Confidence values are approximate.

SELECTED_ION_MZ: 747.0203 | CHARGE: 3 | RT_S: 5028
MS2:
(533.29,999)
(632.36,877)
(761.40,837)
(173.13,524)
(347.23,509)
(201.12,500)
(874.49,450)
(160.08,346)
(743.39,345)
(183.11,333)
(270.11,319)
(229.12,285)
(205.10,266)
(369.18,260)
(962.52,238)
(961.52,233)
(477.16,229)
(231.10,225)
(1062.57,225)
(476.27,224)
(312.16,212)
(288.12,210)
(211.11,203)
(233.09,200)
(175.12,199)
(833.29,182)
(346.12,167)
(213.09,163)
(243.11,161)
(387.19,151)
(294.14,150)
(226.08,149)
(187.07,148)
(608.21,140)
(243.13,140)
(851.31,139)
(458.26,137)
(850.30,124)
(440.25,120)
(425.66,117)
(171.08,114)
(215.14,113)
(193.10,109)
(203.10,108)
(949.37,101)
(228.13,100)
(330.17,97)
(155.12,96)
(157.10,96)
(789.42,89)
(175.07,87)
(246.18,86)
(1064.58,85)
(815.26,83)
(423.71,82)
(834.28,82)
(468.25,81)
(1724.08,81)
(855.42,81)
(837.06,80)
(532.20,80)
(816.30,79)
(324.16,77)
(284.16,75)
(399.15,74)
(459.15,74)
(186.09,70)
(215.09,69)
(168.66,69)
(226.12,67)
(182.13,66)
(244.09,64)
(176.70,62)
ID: MTEDMNQVEVTSLEVGETVK 99%
Modifications: none
Monoisotopic mass: 2238.0396 Da
Backbone bonds with an ion: 14 of 19
Measured neutral mass: 2238.039 Da
Residues whose order the peaks leave open: M1-T2, E3-D4, N6-Q7, E9-V10, V19-K20
Matched peaks:
157.10 → internal VG
173.13 → internal VT-CO
183.11 → internal VT-H2O
187.07 → internal GE
201.12 → internal VT
203.10 → internal TE-CO
205.10 → a2
211.11 → internal VE-H2O
213.09 → internal TE-H2O
215.09 → b2-H2O
215.14 → internal LE-CO
228.13 → internal QV
229.12 → internal VE
231.10 → internal TE
233.09 → b2
243.11 → internal NQ
243.13 → internal LE
246.18 → y2
270.11 → internal GET-H2O
288.12 → internal GET
312.16 → internal EVT-H2O
330.17 → internal EVT
346.12 → internal TED
347.23 → y3
387.19 → internal VGET
458.26 → y4-H2O
459.15 → b4-H2O
476.27 → y4
477.16 → b4
533.29 → y5
608.21 → b5
632.36 → y6
743.39 → y7-H2O
761.40 → y7
850.30 → b7
874.49 → y8
949.37 → b8
961.52 → y9
1062.57 → y10

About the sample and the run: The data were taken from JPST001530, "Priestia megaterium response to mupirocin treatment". Organism: Priestia megaterium NBRC 15308 = ATCC 14581. Sample details: strain: NBRC 15308 (ATCC 14581). Proteins were digested with trypsin. Instrument of acquisition: Q Exactive.